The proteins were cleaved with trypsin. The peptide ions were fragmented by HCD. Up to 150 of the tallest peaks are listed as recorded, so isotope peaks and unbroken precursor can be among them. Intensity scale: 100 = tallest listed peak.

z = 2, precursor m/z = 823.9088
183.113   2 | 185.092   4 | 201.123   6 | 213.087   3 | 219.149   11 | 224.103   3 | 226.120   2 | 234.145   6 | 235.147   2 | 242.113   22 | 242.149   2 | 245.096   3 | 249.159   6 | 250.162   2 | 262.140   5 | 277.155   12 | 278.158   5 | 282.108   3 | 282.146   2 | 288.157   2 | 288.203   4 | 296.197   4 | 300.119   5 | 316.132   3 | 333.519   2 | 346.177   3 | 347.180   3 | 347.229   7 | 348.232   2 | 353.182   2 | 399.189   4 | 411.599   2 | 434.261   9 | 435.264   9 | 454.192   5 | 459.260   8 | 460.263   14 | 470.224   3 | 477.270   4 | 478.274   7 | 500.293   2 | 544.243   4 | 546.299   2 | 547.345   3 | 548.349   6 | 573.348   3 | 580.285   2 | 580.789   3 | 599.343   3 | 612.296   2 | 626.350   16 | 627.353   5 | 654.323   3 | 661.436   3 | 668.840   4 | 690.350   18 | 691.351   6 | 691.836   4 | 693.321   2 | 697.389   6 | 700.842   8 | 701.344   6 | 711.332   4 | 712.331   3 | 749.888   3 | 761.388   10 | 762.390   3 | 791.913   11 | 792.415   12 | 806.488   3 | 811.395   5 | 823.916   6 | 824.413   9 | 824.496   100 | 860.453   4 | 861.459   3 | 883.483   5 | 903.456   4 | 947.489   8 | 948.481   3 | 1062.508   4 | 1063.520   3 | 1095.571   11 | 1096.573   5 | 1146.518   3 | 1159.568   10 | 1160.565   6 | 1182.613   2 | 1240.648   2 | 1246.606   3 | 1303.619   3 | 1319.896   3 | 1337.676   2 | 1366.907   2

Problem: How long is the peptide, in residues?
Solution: Residue count: 16.

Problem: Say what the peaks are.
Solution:
242.11	internal PGS
690.35	y6
626.35	y6-CH4SO
792.42	parent-CH4SO++ M+1
1095.57	y11-CH4SO
219.15	a2
791.91	parent-CH4SO++
1159.57	y11
761.39	y7
700.84	y14++
947.49	y9
697.39	y7-CH4SO
691.35	y6 M+1
701.34	y14++ M+1
1160.57	y11 M+1
454.19	internal PGSPD
627.35	y6-CH4SO M+1
262.14	y2
1096.57	y11-CH4SO M+1
883.48	y9-CH4SO
300.12	internal SPD
691.84	y14-H2O++
544.24	internal PM[Oxidation]ALD
668.84	y14-CH4SO++
399.19	internal PDSV
1062.51	y10
860.45	y8
224.10	internal PGS-H2O
282.11	internal SPD-H2O
316.13	internal APM[Oxidation]
1303.62	y13
1246.61	y12
762.39	y7 M+1
1063.52	y10 M+1
580.79	y11++ M+1
470.22	internal PDSVA
861.46	y8 M+1
580.29	y11++

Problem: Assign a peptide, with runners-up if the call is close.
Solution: FVPGSPDSVAPM[Oxidation]ALDK - 99%

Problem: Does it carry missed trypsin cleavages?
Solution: No missed sites.

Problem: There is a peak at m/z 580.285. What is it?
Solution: The ion y11++ gives the peak at m/z 580.285; it corresponds to the last 11 residues (PDSVAPMALDK), charge 2+.

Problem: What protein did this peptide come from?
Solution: YfhO family protein (CT2205, Q8KAF7), residues 31 to 46.